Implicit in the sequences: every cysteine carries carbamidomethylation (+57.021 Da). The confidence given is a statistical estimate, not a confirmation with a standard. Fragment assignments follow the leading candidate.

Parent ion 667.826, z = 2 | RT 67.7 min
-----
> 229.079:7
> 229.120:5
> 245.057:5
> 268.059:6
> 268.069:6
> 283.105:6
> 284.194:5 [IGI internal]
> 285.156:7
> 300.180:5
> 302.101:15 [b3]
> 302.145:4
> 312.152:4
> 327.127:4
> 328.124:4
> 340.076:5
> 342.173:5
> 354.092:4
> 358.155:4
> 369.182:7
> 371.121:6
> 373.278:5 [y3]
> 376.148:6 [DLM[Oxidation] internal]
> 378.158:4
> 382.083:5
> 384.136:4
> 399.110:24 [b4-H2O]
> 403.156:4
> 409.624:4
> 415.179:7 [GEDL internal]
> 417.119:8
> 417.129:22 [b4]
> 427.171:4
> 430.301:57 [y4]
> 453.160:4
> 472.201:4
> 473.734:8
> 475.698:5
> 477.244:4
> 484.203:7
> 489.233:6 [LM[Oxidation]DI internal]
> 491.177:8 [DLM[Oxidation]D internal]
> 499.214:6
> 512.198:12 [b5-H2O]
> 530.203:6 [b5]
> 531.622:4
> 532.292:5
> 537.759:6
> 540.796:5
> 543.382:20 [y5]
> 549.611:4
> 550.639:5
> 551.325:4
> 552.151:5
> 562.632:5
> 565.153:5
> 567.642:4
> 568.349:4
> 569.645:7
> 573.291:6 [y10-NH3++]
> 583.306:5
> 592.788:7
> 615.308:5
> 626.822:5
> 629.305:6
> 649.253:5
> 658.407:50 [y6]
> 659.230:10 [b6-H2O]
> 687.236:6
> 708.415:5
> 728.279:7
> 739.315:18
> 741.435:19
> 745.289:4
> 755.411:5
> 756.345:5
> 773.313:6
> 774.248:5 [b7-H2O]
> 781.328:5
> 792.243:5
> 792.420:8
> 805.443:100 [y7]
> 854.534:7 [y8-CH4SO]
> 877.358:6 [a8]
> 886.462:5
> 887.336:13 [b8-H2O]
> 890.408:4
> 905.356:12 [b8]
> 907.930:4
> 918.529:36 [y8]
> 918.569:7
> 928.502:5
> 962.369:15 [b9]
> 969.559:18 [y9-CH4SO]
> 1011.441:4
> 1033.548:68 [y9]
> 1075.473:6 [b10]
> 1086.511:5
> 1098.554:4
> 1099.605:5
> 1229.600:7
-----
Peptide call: DGEDLM[Oxidation]DIGILK
Assignment confidence: confident, 99%
PTMs: oxidation on M6; Share of listed intensity explained: 57%; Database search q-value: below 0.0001; Precursor neutral mass: 1333.637 Da; Order not fixed by the main ion series: D1-E3, L11-K12

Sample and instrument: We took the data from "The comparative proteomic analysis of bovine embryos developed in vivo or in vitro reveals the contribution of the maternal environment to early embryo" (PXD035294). Sample origin: Bos taurus. The study compares the proteome of bovine embryos developed in vivo (recovered from superovulated, inseminated donors) with embryos produced in vitro, to assess the maternal contribution to early development. Pools of 4 grade-1 embryos at five stages (4-6 cell, 8-12 cell, morula, compact morula, blastocyst) were analysed by label-free quantitative nanoLC-MS/MS, with 3-4 pools per origin and stage. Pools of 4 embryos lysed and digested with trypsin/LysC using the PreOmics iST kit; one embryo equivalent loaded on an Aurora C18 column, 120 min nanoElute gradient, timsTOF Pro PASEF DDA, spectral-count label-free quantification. Enzyme used for proteolysis: trypsin. Instrument = timsTOF.